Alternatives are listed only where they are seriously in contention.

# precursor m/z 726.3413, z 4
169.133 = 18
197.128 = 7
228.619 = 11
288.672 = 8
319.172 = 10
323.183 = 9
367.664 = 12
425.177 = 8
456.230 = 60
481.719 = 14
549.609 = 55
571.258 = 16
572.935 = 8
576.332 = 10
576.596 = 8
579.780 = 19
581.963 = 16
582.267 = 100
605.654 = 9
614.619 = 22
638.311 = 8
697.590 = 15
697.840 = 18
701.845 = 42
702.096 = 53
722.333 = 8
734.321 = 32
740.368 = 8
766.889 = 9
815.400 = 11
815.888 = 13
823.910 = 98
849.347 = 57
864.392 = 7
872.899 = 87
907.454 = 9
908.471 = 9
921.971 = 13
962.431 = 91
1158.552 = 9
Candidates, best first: {"(+304.21)-RDS(+79.97)FDDRGPSLNPVLDYDHGSR": 0.90}
Modified residues: an iTRAQ 8-plex tag on the N-terminus and phosphorylation on S3 | Monoisotopic mass: 2901.3350 Da
Explained peaks: 169.133 -> int PV-CO, 197.128 -> int PV, 228.619 -> y4^2+, 288.672 -> b2^2+, 319.172 -> y3, 323.183 -> b3-H3PO4^2+, 367.664 -> y6^2+, 425.177 -> y7^2+, 456.230 -> y4, 481.719 -> y8^2+, 571.258 -> y5, 579.780 -> y10^2+, 582.267 -> b12^3+, 614.619 -> b13^3+, 701.845 -> prec-H3PO4^4+, 702.096 -> prec-H3PO4^4+ iso1, 734.321 -> y6, 766.889 -> b11-H3PO4^2+, 823.910 -> b12-H3PO4^2+, 849.347 -> y7, 864.392 -> b12-NH3^2+, 872.899 -> b12^2+, 907.454 -> b5-H3PO4, 908.471 -> b5-H3PO4 iso1, 921.971 -> b14-H3PO4^2+, 962.431 -> y8, 1158.552 -> y10

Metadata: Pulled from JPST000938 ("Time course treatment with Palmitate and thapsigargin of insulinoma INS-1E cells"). Biological source: Rattus rattus. The sample: material: INS-1E insulinoma cells; strain: INS-1E. Cleaved with trypsin. Note that the data were acquired on LTQ Orbitrap Velos with HCD fragmentation.